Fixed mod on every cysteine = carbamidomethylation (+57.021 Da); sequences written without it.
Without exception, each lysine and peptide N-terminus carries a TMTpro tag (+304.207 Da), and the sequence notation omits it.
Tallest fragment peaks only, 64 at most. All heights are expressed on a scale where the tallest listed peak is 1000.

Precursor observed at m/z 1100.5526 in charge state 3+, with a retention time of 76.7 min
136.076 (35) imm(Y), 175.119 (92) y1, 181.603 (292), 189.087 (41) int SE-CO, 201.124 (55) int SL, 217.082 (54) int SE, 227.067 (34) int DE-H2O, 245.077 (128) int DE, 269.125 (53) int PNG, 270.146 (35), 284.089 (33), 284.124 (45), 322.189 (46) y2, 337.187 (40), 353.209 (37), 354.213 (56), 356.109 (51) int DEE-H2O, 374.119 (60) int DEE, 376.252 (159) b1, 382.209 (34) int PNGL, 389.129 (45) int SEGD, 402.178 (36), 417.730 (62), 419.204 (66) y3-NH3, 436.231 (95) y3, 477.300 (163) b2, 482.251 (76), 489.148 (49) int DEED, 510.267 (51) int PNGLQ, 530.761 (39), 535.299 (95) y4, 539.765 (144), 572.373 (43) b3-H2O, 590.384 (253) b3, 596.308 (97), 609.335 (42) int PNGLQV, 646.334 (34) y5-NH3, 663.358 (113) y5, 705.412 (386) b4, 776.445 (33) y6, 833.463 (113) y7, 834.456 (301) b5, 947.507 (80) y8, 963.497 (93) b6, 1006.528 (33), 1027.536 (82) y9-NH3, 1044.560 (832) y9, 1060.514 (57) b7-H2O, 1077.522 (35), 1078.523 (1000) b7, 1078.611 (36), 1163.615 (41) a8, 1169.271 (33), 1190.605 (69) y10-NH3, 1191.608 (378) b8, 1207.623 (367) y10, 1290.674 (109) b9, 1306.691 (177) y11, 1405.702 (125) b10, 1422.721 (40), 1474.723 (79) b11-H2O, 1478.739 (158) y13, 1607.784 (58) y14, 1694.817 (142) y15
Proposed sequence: ATLDEEDLVDSLSEGDVYPNGLQVNFR
Chance of being right: 0.99
Modified residues: only the fixed ones | Elemental formula: C137[13C]7H224N34[15N]2O52 | Monoisotopic mass: 3298.6166 Da | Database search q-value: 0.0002 | From protein: Endothelin-converting enzyme 1 (Ece1, Q4PZA2) | Residues: 23-49 | Taxon: Mus musculus

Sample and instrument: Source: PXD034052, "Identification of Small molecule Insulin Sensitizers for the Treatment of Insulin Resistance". Source organism: Mus musculus. Digest: trypsin. Fragmentation was carried out by HCD, with Orbitrap Eclipse as the instrument.